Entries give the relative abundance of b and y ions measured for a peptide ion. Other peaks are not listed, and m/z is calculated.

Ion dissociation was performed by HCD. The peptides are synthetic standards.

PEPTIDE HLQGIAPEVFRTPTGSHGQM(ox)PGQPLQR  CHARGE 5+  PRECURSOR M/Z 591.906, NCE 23
175.1190	2	y1
218.6188	1	b4^2+
251.1503	6	b2
257.1608	33	y4^2+
275.1608	7	b5^2+
303.1775	4	y2
310.6794	8	b6^2+
321.1901	1	y5^2+
359.2057	1	b7^2+
379.2088	1	b3
398.2272	2	y7^2+
416.2616	4	y3
423.7271	1	b8^2+
436.2303	8	b4
473.2613	1	b9^2+
513.3143	100	y4
535.6230	1	b15^3+
549.3143	20	b5
564.2849	1	y10^2+
620.3515	29	b6
629.3271	1	b18^3+
641.3729	9	y5
671.0024	2	y18^3+
672.0133	7	b19^3+
704.0252	3	y19^3+
721.0251	56	b20^3+
747.0394	3	y20^3+
753.3760	1	b21^3+
772.3832	25	b22^3+
779.3903	18	y21^3+
795.4471	2	y7
803.0693	2	y22^3+
815.0693	13	b23^3+
846.4468	1	b8
1081.0341	1	b20^2+

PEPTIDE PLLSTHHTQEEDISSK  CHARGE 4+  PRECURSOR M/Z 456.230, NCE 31
147.1128	23	y1
161.0921	3	y3^2+
211.1441	38	b2
217.6341	3	y4^2+
234.1448	29	y2
262.8134	1	b7^3+
296.4960	2	b8^3+
321.1768	100	y3
324.2282	8	b3
339.1822	10	b9^3+
382.1964	11	b10^3+
393.7165	10	b7^2+
404.1902	4	y7^2+
411.2602	3	b4
425.2106	5	b11^3+
434.2609	34	y4
444.2403	10	b8^2+
463.5529	4	b12^3+
468.2195	2	y8^2+
508.2696	23	b9^2+
549.2878	52	y5
572.7909	30	b10^2+
637.3122	10	b11^2+
649.3668	7	b6
655.8022	2	y11^2+
678.3304	16	y6
694.8257	29	b12^2+
749.8420	3	y13^2+
786.4257	3	b7
806.3841	3	y14^2+
807.3730	7	y7
887.4734	3	b8
935.4316	3	y8
1036.4794	1	y9

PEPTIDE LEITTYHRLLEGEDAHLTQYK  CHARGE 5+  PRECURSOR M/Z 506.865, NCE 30
147.1128	29	y1
243.1339	52	b2
310.1761	20	y2
395.2163	17	y6^2+
430.7349	52	y7^2+
438.2347	8	y3
488.2484	13	y8^2+
539.2824	35	y4
558.2933	9	y14^3+
564.3140	23	b9^2+
581.2804	12	y10^2+
603.9796	37	y15^3+
652.3665	38	y5
658.3340	50	y16^3+
692.0166	76	y17^3+
725.6992	100	y18^3+
905.4658	10	y15^2+

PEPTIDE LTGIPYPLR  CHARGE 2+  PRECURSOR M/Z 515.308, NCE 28
175.1190	6	y1
215.1390	15	b2
272.1605	15	b3
323.1896	9	y5^2+
385.2445	8	b4
645.3607	100	b6
645.3719	100	y5
815.4774	18	y7
916.5251	5	y8

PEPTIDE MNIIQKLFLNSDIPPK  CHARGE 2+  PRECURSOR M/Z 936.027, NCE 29
147.1128	19	y1
244.1656	16	y2
246.0907	20	b2
341.2183	100	y3
359.1747	29	b3
454.3024	13	y4
841.4964	10	b7
883.4883	9	y8
1030.5568	15	y9
1143.6409	11	y10
1399.7944	12	y12
1417.7509	17	b12
1530.8348	13	b13